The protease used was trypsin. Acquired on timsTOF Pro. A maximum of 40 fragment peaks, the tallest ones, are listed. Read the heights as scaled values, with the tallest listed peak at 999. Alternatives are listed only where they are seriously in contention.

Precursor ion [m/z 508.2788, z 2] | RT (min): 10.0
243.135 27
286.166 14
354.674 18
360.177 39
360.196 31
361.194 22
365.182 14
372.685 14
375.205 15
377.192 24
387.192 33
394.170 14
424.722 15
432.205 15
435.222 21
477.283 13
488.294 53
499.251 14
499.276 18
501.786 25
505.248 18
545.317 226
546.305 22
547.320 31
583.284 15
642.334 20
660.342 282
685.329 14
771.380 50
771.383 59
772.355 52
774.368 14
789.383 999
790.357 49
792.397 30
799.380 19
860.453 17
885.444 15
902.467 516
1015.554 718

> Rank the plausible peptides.
LLEDGKGQR - confident

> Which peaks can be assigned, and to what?
mz,ion
789.383,y(7)
1015.554,precursor
902.467,y(8)
660.342,y(6)
545.317,y(5)
488.294,y(4)
772.355,y(7)-NH3
771.380,y(7)-H2O
360.196,y(3)
243.135,int. LE
642.334,y(6)-H2O
499.276,precursor-H2O++
885.444,y(8)-NH3